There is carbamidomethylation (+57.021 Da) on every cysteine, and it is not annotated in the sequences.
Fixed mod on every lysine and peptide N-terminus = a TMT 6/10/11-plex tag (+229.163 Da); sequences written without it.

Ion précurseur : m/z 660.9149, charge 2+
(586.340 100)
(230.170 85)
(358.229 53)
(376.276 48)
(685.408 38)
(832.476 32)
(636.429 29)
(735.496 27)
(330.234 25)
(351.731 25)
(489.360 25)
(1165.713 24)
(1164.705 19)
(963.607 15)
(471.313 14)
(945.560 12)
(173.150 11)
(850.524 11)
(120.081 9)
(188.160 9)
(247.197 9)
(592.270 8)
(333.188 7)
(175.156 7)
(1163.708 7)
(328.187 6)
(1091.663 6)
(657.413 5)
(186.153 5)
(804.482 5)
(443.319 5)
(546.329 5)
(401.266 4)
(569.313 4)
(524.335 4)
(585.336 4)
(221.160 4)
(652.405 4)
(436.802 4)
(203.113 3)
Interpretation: QLDVFIK [confident, 99%]
Theoretical neutral mass: 1319.8219 Da
Precursor mass error: -5.0 ppm
Backbone bonds with an ion: 6 of 6
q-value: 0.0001
Protein: Betaine--homocysteine S-methyltransferase 1 (bhmt, Q32LQ4)
Protein's organism: Danio rerio
Order not shown by the fragments: none
Ion assignments: 120.081 -> imm F, 230.170 -> cleaved tag, 328.187 -> int. LDV, 330.234 -> a1, 358.229 -> b1, 376.276 -> y1, 443.319 -> a2, 471.313 -> b2, 489.360 -> y2, 569.313 -> b3-NH3, 586.340 -> b3, 636.429 -> y3, 652.405 -> p-NH3^2+, 657.413 -> a4, 685.408 -> b4, 735.496 -> y4, 804.482 -> a5, 832.476 -> b5, 850.524 -> y5, 945.560 -> b6, 963.607 -> y6

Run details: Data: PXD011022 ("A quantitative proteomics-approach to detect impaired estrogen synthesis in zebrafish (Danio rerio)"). Source organism: Danio rerio. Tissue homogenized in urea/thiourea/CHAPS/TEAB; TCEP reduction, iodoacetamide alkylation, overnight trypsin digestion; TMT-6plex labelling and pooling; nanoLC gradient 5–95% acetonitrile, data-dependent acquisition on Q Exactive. Recorded for this sample: material: liver; time: 21 days exposure. Proteolysis was carried out with trypsin. Instrument used: Q Exactive.